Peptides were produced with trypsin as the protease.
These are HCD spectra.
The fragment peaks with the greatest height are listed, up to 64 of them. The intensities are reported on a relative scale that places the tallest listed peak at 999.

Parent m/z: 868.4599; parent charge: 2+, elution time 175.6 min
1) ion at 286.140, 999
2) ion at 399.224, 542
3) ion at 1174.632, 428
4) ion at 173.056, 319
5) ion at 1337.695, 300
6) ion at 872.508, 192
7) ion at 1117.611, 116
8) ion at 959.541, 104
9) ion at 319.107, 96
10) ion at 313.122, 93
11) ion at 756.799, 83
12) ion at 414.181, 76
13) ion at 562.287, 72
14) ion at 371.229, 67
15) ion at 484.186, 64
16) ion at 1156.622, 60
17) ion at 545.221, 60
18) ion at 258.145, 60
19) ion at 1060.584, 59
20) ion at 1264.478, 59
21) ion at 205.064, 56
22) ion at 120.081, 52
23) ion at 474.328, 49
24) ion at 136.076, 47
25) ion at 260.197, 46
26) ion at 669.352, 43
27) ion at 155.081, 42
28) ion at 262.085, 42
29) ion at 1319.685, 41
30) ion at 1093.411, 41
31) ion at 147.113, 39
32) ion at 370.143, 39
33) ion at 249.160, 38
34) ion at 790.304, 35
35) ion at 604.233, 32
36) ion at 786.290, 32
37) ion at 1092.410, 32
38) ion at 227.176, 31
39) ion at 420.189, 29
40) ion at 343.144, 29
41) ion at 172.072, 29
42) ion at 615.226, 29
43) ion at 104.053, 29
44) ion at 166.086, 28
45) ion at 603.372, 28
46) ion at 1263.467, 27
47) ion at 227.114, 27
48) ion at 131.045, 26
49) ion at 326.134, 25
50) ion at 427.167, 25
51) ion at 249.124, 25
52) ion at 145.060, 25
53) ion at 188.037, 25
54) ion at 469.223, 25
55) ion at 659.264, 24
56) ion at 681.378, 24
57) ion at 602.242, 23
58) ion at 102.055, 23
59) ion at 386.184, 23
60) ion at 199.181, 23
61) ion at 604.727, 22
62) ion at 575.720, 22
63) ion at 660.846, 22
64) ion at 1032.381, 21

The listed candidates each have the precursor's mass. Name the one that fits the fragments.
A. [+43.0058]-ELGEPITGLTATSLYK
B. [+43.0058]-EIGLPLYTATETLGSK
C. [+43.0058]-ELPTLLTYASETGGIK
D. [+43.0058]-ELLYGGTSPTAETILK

D fits best. Ion matches (b and y): 3 for A, 3 for B, 4 for C and 15 for D.

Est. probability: 0.99
Fragment assignments: 102.06 is immonium E, 136.08 is immonium Y, 145.06 is a1, 147.11 is y1, 173.06 is b1, 199.18 is internal LL-CO, 227.18 is internal LL, 258.15 is a2, 260.20 is y2, 286.14 is b2, 371.23 is a3, 399.22 is b3, 474.33 is y4, 562.29 is b4, 603.37 is y5, 669.35 is y13++, 872.51 is y8, 959.54 is y9, 1060.58 is y10, 1117.61 is y11, 1156.62 is y12-H2O, 1174.63 is y12, 1319.69 is y13-H2O, 1337.70 is y13